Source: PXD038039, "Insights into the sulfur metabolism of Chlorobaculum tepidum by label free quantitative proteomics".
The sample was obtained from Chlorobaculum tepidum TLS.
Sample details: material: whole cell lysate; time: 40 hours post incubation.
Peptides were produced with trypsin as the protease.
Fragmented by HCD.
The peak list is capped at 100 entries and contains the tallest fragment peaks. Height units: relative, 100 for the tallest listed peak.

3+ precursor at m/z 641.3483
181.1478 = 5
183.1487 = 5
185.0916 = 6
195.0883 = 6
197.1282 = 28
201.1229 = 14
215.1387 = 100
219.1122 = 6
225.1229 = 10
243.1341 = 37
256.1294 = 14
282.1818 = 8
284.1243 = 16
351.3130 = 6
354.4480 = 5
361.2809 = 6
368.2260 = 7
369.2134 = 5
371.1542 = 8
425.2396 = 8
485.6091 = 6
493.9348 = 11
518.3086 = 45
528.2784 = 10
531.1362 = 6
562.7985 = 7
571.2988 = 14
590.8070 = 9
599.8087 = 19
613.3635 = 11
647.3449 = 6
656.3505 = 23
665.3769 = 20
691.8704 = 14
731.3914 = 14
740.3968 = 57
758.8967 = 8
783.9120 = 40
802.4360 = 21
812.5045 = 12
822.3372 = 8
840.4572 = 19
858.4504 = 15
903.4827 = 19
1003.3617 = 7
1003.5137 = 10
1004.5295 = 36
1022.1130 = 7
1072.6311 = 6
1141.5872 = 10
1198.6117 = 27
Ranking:
#1 EIISPALGHTTHFPVFR (prob. 99%)
Modified residues: none
Calculated mass: 1921.0210 Da
Explained intensity: 77%
Backbone bonds with an ion: 12 of 16
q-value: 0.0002
Protein match: L-cysteine S-thiosulfotransferase subunit SoxA (soxA, Q8KDM7)
Residues: 215-231
Protein's organism: Chlorobaculum tepidum
Observed mass: 1921.023 Da
Order not fixed by the main ion series: E1-I2, P14-R17
Assigned peaks:
y4	518.3086
y5	665.3769
y6	802.4360
y7	903.4827
y8	1004.5295
y9	1141.5872
y9(2+)	571.2988
y10	1198.6117
y10(2+)	599.8087
y11(2+)	656.3505
y12(2+)	691.8704
y13(2+)	740.3968
y14(2+)	783.9120
y15(2+)	840.4572
b2	243.1341
y10-H2O(2+)	590.8070
y11-H2O(2+)	647.3449
y13-H2O(2+)	731.3914
b2-H2O	225.1229
b4-H2O	425.2396
a2	215.1387
internal SP	185.0916
internal GH	195.0883
internal PV	197.1282
internal IS	201.1229
internal SPA	256.1294
internal PAL	282.1818
internal ISPA	369.2134